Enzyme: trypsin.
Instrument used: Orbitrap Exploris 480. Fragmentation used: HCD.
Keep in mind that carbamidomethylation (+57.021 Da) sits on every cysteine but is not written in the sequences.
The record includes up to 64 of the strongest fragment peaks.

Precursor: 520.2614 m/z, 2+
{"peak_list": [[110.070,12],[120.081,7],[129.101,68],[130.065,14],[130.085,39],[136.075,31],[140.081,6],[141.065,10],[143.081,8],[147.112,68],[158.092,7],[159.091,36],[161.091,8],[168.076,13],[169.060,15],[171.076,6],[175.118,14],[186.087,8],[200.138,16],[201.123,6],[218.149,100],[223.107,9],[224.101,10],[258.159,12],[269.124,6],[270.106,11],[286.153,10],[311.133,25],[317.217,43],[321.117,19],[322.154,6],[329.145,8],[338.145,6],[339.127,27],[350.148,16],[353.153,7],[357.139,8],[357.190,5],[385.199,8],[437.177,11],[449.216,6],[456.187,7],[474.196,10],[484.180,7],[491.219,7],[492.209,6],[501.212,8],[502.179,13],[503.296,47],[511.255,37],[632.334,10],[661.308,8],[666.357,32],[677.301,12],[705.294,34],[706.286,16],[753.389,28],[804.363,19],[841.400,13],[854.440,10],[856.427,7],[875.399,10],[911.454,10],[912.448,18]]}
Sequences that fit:
1. QGTSYWVAK | firm
Modifications: none | Chemical formula: C48H70N12O14 | Error: -5.0 ppm | Intensity explained: 71% | Bonds covered: 8 of 8 | Precursor neutral mass: 1038.508 Da | Order taken from the database: none
Fragment ions:
y2	218.149
y1-H2O	129.101
y1	147.112
y4	503.296
y3	317.217
y1-NH3	130.085
precursor-H2O^2	511.255
W immonium	159.091
b6-H2O	705.294
y5	666.357
Y immonium	136.075
y6	753.389
b7-H2O	804.363
y2-H2O	200.138
internal YW	350.148
b6-NH3	706.286
b2-NH3	169.060
b2-H2O	168.076
internal WV-CO	258.159
b3-NH3	270.106
internal SYW	437.177
y8	911.454
y7	854.440
internal WV	286.153
b8-H2O	875.399
b2	186.087
b4-NH3	357.139
a2	158.092
internal YWV	449.216
y2-NH3	201.123
internal YW-CO	322.154
b3-H2O	269.124
internal WVA	357.190